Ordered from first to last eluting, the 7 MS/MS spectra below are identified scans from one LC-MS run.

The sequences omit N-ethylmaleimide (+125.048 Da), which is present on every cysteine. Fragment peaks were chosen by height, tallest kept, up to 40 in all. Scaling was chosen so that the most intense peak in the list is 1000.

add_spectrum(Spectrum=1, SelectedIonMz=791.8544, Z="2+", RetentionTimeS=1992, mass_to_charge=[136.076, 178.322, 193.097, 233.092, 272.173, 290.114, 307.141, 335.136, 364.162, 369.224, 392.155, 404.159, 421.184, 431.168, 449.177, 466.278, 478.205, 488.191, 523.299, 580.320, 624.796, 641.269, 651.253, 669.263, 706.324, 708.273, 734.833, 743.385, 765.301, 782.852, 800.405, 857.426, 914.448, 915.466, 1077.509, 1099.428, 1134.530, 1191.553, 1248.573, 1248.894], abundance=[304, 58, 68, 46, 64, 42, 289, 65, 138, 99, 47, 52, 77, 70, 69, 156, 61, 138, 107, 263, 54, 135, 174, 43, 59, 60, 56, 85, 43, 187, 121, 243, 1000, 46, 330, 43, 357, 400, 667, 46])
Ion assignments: {"y2": 272.173, "y3": 369.224, "y4": 466.278, "y5": 523.299, "y6": 580.320, "y7": 743.385, "y8": 800.405, "y9": 857.426, "y10": 914.448, "y11": 1077.509, "y12": 1134.530, "y13": 1191.553, "y14": 1248.573, "y14^2": 624.796, "y15^2": 706.324, "y16^2": 734.833, "b4": 335.136, "b5": 392.155, "b6": 449.177, "b8": 669.263, "b6-H2O": 431.168, "b7-H2O": 488.191, "b8-H2O": 651.253, "b9-H2O": 708.273, "b10-H2O": 765.301, "b14-H2O": 1099.428, "a4": 307.141, "a5": 364.162, "a6": 421.184, "a8": 641.269, "p-H2O^2": 782.852, "imm. Y": 136.076}
Ranking:
* GGGYGGGYGGGYGGPPPR | confident
Modifications: none | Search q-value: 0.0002 | Species: Rhodotorula toruloides | Order taken from the database: P17-R18

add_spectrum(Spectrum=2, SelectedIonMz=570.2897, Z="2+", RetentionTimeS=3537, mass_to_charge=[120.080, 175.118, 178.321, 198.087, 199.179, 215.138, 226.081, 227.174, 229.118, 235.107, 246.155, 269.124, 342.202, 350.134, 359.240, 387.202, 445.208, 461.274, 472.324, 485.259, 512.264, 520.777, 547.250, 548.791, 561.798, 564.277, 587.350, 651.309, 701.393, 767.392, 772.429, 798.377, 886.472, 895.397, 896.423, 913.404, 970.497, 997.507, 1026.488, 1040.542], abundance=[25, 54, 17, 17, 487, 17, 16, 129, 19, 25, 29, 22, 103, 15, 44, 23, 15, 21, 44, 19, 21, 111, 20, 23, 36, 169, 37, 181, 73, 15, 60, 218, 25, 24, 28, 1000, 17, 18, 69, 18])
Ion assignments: {"y1": 175.118, "y4": 564.277, "y5": 651.309, "y6": 798.377, "y7": 913.404, "y8": 1026.488, "b2": 227.174, "b3": 342.202, "y4-NH3": 547.250, "y7-H2O": 895.397, "a2": 199.179, "int. ID": 229.118, "int. FS": 235.107, "int. DFS": 350.134, "imm. F": 120.080}
Ranking:
* LIDFSPYER | confident
Modifications: none | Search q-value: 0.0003 | Species: Rhodotorula toruloides | Order taken from the database: P6-E8

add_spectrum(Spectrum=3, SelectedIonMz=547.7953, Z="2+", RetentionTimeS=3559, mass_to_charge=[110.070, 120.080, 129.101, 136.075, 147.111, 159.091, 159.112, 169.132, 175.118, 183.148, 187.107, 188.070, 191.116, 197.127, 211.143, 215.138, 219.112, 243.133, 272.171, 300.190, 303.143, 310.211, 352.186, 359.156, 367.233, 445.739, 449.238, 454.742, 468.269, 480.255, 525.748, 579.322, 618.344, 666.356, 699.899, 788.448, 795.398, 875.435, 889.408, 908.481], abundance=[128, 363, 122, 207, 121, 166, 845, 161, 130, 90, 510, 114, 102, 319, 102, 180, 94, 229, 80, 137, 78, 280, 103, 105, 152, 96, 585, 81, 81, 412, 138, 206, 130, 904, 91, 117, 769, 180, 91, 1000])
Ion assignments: {"y1": 175.118, "y4": 480.255, "y5": 579.322, "y6": 666.356, "y7": 795.398, "y8": 908.481, "y8^2": 454.742, "b2": 187.107, "b3": 300.190, "y8-H2O^2": 445.739, "a2": 159.112, "int. LE-CO": 215.138, "int. LE": 243.133, "imm. F": 120.080}
Ranking:
* SVLESVGFTR | confident
Modifications: none | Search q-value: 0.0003 | Species: Rhodotorula toruloides | Order taken from the database: S1-V2, G7-T9

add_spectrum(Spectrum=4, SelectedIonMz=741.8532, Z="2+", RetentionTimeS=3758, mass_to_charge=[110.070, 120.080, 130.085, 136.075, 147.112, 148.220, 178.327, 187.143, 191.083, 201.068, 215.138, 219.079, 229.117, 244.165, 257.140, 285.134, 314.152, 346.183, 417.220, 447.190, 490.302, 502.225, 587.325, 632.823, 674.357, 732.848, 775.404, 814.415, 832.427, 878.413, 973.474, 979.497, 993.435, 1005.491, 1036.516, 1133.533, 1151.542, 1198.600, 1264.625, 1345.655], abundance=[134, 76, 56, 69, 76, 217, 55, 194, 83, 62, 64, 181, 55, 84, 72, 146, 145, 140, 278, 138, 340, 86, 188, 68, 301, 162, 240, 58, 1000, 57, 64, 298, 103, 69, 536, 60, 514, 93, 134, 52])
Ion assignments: {"y4": 346.183, "y5": 417.220, "y7": 587.325, "y8": 674.357, "y9": 775.404, "y10": 832.427, "y11": 979.497, "y12": 1036.516, "y13": 1151.542, "y14": 1264.625, "y14^2": 632.823, "b2": 219.079, "b4": 447.190, "y10-H2O": 814.415, "y13-H2O": 1133.533, "b2-H2O": 201.068, "b3-H2O": 314.152, "a2": 191.083, "p-H2O^2": 732.848, "int. LD": 229.117, "imm. F": 120.080}
Ranking:
* MSLDGFGTSGIAGGGR | confident
Modifications: none | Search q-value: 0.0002 | Order taken from the database: M1-S2, G10-I11, G13-R16

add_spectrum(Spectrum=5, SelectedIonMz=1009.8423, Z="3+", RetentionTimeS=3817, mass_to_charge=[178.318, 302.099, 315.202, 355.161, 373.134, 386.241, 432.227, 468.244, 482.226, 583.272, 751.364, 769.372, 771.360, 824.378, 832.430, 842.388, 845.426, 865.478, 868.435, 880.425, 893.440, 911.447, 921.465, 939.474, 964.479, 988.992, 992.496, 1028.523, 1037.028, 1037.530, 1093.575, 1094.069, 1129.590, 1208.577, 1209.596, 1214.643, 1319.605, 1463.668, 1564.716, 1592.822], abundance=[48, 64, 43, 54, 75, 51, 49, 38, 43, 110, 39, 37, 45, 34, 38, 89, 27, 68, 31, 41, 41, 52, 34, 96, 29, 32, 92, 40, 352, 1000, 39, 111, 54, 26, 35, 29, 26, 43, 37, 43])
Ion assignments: {"y3": 315.202, "y4": 386.241, "y9": 865.478, "y21^2": 1037.028, "y22^2": 1093.575, "b3": 302.099, "b4": 373.134, "b8": 771.360, "b9": 842.388, "y21-NH3^2": 1028.523, "b9-H2O": 824.378, "int. DAPA": 355.161, "int. PPSEA": 482.226}
Ranking:
* DDAAVEGLALPPSEAPSPTSEKPPAVDAPAK | probable
Modifications: none | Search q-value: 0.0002 | Species: Rhodotorula toruloides | Order taken from the database: D1-A3, V5-L8, P11-K22, P23-D27, P29-K31

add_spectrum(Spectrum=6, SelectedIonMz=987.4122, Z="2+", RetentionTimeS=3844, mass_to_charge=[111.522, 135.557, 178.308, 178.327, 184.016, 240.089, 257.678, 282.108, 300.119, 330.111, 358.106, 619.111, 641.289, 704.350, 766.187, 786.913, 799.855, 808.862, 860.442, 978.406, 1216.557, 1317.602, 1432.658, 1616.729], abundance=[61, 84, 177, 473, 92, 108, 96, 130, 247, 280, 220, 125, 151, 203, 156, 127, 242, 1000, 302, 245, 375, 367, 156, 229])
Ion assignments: {"y6": 704.350, "y8": 860.442, "y11": 1216.557, "y12": 1317.602, "y15": 1616.729, "y15^2": 808.862, "b2": 358.106, "y15-H2O^2": 799.855, "a2": 330.111, "p-H2O^2": 978.406, "int. PSD-H2O": 282.108, "int. PSD": 300.119}
Ranking:
* ECPSDTCGAGVFMAAHK | probable
Modifications: only the fixed ones | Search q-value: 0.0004 | Order taken from the database: E1-C2, P3-D5, C7-A9, G10-V11, F12-K17

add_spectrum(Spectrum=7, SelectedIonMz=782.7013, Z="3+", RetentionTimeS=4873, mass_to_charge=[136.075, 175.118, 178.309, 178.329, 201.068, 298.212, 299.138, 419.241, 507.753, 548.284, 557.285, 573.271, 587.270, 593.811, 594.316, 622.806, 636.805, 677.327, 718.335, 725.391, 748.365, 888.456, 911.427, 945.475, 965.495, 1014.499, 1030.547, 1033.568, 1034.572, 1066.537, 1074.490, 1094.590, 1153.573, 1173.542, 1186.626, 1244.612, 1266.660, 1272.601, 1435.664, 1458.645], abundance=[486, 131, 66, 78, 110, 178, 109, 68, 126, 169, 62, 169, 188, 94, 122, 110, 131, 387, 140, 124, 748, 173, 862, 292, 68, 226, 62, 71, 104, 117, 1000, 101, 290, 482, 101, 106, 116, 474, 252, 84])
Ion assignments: {"y1": 175.118, "y3": 419.241, "y4": 548.284, "y5": 677.327, "y6": 748.365, "y7": 911.427, "y8": 1074.490, "y11": 1458.645, "b7": 725.391, "b8": 888.456, "b9": 945.475, "b10": 1173.542, "b10^2": 587.270, "b11": 1272.601, "b11^2": 636.805, "b12": 1435.664, "b12^2": 718.335, "a11": 1244.612, "imm. Y": 136.075}
Ranking:
* IRPEATGYGCVYYAEEMIR | confident
Modifications: only the fixed ones | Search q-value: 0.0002 | Order taken from the database: I1-G7, M17-I18

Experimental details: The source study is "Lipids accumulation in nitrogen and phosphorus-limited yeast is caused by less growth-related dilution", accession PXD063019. Organisms in this study: Yarrowia lipolytica and Rhodotorula toruloides. The sample: strain: IFO0880; material: cells; method: label-free data-dependent acquisition, Orbitrap Fusion Lumos. Cleaved with trypsin. Spectra were acquired by HCD fragmentation.